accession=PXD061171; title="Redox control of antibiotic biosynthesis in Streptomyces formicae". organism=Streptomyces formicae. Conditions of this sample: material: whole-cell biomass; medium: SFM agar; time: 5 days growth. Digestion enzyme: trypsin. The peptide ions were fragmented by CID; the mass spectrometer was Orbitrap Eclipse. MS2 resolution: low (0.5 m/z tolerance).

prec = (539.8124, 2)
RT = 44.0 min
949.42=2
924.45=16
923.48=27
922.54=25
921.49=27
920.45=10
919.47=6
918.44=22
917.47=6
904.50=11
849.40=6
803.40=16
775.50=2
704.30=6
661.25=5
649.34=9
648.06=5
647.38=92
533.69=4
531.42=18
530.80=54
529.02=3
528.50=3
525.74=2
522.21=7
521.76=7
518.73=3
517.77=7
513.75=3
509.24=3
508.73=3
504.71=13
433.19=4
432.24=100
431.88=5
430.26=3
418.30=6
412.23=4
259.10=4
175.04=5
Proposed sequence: [+304.2071]-LNDGVTR (confidence 95%)
Elemental formula: C39[13C]7H80N12[15N]2O15; Cleavages seen: 5 of 6; Source protein: Dabb (KY5_3928, A0A291QBR5); Position in protein: 10-16; Species: Streptomyces formicae; Observed mass: 1077.610 Da
Fragment assignments: 432.24 [y4]; 647.38 [b3]; 530.80 [prec-H2O++]; 803.40 [b5]; 904.50 [b6]; 704.30 [b4]; 418.30 [b1]; 175.04 [y1]; 661.25 [y6]; 433.19 [y4 iso1]; 259.10 [y2-NH3]; 775.50 [a5]